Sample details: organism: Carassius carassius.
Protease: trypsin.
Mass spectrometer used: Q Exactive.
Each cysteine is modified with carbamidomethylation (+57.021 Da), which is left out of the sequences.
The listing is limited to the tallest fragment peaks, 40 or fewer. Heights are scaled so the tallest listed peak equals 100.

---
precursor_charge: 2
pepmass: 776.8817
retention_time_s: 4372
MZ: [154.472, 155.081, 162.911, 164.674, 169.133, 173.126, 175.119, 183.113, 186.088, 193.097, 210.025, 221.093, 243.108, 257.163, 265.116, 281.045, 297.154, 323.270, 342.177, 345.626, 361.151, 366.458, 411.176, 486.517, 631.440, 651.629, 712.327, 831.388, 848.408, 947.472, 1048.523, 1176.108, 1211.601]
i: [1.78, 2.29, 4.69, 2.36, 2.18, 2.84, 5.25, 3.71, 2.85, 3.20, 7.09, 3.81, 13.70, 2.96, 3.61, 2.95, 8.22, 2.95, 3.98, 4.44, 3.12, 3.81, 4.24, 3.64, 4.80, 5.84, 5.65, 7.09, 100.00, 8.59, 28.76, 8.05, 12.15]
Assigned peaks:
y1: 175.119
y8: 848.408
y9: 947.472
y10: 1048.523
y11: 1211.601
b3: 243.108
b4: 342.177
y8-NH3: 831.388
internal GQ: 186.088
internal YT: 265.116
What it could be:
  GGQVYTVPVGGMMTR: probable, 90%
PTMs: none
Chemical formula: C66H109N19O20S2
Calculated monoisotopic mass: 1551.7538 Da
Bond coverage: 6 of 14
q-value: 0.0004
Stretches of unproven order: G1-Q3, P8-T14